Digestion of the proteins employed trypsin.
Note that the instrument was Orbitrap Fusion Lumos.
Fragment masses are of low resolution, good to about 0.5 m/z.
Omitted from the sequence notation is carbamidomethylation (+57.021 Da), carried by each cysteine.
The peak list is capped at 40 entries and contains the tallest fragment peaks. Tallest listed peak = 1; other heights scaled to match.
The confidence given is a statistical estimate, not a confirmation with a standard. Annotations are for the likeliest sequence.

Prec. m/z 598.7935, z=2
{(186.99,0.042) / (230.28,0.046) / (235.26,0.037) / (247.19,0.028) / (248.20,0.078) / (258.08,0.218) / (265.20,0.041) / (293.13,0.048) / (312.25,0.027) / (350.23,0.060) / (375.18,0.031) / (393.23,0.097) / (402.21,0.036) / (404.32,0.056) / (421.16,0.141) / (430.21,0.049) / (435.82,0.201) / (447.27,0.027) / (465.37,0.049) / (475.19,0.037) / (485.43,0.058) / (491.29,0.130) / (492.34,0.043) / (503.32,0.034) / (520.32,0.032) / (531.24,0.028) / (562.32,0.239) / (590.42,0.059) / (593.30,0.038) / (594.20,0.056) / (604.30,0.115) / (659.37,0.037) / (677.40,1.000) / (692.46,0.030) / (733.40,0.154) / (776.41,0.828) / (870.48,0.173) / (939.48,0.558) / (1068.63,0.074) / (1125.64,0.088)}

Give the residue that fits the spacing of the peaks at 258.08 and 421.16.
Here the gap is 163.08, a match for tyrosine (Y) with its residue mass of 163.06.

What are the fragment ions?
248.20 y2 +TK, 404.32 y4 +GV, 491.29 y5 +S, 562.32 y6 +A, 677.40 y7 +D, 776.41 y8 +V, 939.48 y9 +Y, 1068.63 y10 +E, 1125.64 y11 +G, 258.08 b3 +AGE, 421.16 b4 +Y, 520.32 b5 +V, 659.37 y7-H2O, 393.23 a4

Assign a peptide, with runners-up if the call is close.
AGEYVDASGVTK, confident

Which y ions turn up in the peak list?
y2, y4, y5, y6, y7, y8, y9, y10 and y11.

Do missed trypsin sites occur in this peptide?
None.

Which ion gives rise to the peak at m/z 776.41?
The ion at m/z 776.41 is y8, corresponding to the last 8 residues (VDASGVTK), charge 1+.

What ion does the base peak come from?
The identity of the m/z 677.40 peak is y7: the last 7 residues (DASGVTK), charge 1+.